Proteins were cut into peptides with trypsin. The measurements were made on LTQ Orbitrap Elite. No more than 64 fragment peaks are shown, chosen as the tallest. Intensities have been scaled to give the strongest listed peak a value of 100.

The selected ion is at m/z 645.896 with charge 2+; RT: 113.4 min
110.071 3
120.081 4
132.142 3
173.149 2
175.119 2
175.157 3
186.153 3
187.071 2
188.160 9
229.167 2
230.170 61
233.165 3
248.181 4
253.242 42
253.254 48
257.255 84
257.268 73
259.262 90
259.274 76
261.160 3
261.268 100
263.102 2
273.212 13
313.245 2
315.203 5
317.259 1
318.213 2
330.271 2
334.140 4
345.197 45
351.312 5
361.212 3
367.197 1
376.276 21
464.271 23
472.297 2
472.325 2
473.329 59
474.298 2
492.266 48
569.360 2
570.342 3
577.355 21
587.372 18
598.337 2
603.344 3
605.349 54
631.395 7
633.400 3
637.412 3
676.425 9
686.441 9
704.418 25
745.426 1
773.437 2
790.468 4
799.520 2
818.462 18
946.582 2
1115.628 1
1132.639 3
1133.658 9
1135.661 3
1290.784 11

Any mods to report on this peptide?
Reportable modification: yes; a TMT 6/10/11-plex tag on the N-terminus and a TMT 6/10/11-plex tag on K7.

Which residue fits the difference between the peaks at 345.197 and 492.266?
The distance between the peaks is 147.069, which fits the residue mass of phenylalanine (F), 147.068.

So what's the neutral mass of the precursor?
Neutral mass = 2 × (m/z − 1.00728) = 1289.777 Da.

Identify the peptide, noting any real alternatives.
(+229.16)-DFLVNPK(+229.16)
Estimated probability: 0.99

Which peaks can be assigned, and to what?
376.28 is y1 | 473.33 is y2 | 587.37 is y3 | 686.44 is y4 | 799.52 is y5 | 345.20 is b1 | 492.27 is b2 | 605.35 is b3 | 704.42 is b4 | 818.46 is b5 | 569.36 is y3-H2O | 570.34 is y3-NH3 | 464.27 is a2 | 577.36 is a3 | 676.43 is a4 | 790.47 is a5 | 1290.78 is parent | 120.08 is imm F | 230.17 is intact tag

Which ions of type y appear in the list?
y1, y2, y3, y4 and y5.